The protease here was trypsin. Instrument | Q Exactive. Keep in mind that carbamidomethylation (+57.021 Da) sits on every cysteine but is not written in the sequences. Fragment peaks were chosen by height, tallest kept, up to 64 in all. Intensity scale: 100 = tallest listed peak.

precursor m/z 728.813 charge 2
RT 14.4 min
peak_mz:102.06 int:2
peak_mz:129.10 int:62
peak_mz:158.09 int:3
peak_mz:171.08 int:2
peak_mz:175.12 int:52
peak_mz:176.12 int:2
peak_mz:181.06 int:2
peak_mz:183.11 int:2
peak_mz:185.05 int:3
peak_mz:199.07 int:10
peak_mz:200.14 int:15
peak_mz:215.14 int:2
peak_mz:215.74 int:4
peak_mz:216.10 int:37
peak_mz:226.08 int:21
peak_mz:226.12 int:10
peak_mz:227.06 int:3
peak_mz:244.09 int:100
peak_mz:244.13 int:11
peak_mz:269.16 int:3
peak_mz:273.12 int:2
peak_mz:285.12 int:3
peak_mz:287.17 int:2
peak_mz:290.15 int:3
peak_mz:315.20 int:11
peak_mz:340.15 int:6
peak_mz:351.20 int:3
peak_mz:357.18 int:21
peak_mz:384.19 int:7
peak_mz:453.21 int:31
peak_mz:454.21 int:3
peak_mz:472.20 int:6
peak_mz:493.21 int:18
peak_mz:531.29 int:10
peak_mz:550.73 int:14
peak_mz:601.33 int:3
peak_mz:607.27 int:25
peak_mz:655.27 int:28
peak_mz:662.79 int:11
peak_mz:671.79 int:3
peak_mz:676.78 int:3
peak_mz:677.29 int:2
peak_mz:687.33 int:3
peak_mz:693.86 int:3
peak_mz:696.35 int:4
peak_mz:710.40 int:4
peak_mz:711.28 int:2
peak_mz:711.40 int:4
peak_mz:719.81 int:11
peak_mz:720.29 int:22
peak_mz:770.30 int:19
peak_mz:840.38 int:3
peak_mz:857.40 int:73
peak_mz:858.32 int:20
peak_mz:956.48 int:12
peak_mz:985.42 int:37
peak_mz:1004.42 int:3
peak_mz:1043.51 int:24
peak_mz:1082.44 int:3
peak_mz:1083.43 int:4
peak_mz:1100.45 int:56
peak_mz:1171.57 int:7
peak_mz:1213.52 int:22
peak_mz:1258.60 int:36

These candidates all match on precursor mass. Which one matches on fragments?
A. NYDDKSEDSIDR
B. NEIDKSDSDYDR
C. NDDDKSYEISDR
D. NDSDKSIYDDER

Candidate B.

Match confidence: 99%
Assignments: {"immonium E": 102.06, "y1-NH3+": 158.09, "y1+": 175.12, "y1+ isotope": 176.12, "a2+": 216.10, "b2-H2O+": 226.08, "b2-NH3+": 227.06, "b2+": 244.09, "DK internal": 244.13, "y2-NH3+": 273.12, "y2+": 290.15, "b3-NH3+": 340.15, "b3+": 357.18, "y3+": 453.21, "b4+": 472.20, "y8++": 493.21, "y9++": 550.73, "y10++": 607.27, "y5+": 655.27, "y11-H2O++": 662.79, "y11++": 671.79, "b6+": 687.33, "precursor-H2O++": 719.81, "precursor-NH3++": 720.29, "y6+": 770.30, "y8+": 985.42, "b9+": 1004.42, "y9-H2O+": 1082.44, "y9-NH3+": 1083.43, "y9+": 1100.45, "y10+": 1213.52}
Apparently also in the isolation window: AKSQSVPNDNIER, charge 2, m/z 729.37; its peaks: b2+ 200.14, b3+ 287.17, y4+ 531.29, b6+ 601.33, y8+ 956.48, y9+ 1043.51, y10+ 1171.57, y11+ 1258.60